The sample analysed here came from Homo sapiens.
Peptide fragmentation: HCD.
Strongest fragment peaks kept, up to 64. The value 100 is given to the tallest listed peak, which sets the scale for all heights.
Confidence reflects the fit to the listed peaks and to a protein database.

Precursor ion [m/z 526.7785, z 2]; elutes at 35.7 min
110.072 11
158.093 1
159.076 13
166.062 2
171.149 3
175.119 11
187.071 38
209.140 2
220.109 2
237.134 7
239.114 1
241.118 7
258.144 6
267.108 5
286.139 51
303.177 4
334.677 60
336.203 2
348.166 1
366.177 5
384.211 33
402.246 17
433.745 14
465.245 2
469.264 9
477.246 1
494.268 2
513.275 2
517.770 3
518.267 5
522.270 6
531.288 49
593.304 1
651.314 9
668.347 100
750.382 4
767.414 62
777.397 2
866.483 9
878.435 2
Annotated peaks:
y1	175.119
y2	303.177
y3	402.246
y4	531.288
y5	668.347
y5^2+	334.677
y6	767.414
y6^2+	384.211
y7	866.483
y7^2+	433.745
y8^2+	469.264
b2	187.071
b3	286.139
b5	522.270
b6	651.314
b7	750.382
b8	878.435
y1-NH3	158.093
y4-H2O	513.275
a2	159.076
a3	258.144
a5	494.268
precursor-H2O^2+	517.770
precursor-NH3^2+	518.267
internal-VH-CO	209.140
internal-VH	237.134
internal-HE-CO	239.114
internal-HE	267.108
internal-VVH	336.203
internal-VHE-H2O	348.166
internal-VHE	366.177
internal-VVHE	465.245
Imm-H	110.072
Top candidate: DAVVHEVQR
Estimated confidence: firm
Calculated monoisotopic mass: 1051.5411 Da; Intensity explained: 97%; Precursor neutral mass: 1051.542 Da; Stretches of unproven order: none